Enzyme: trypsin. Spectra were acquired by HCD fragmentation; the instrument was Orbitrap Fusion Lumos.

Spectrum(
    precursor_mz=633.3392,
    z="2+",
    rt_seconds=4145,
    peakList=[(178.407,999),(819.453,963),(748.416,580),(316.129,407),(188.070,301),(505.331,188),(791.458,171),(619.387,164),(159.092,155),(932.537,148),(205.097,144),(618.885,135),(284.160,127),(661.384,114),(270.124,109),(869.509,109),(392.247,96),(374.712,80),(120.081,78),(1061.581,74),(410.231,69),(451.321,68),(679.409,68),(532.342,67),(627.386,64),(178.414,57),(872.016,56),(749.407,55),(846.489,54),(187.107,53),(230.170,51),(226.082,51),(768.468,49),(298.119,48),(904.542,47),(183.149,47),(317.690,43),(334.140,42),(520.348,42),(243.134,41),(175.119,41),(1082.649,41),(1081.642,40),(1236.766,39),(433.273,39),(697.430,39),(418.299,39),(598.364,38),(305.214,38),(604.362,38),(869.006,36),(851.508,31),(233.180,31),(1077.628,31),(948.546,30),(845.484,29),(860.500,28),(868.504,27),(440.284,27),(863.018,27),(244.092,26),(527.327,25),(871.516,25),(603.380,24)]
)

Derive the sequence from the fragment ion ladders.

With a charge of 2+, the precursor at m/z 633.3392 amounts to 1264.664 Da as a neutral molecule.

b ladder from the N-terminus, baseline proton = 1.007:
b1 392.247: +391.240 = S with the terminal +304.21
b2 505.331: +113.084 = L/I
b4 748.416: +243.085 = perhaps D + Q, or E + N, or G + W (order unknown)
b5 819.453: +71.037 = A
b6 932.537: +113.084 = L/I
b7 1061.581: +129.044 = E
Mass difference, last b ion to MH+ minus H2O: 186.08 = W

Sequence with mass gaps: (+304.21)-SL{243.085}ALEW. L is written for L/I.

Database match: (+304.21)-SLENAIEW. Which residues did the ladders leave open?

243.085: EN, 243.086 by calculation
Whole peptide: calculated 1264.662 Da, measured 1264.664.

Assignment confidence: firm, 99%
Peaks accounted for: {"immonium W": 159.092, "y1": 205.097, "intact tag": 305.214, "y2-H2O": 316.129, "y2": 334.140, "b1": 392.247, "b2": 505.331, "b4": 748.416, "a5": 791.458, "b5": 819.453, "a6": 904.542, "b6": 932.537, "b7": 1061.581}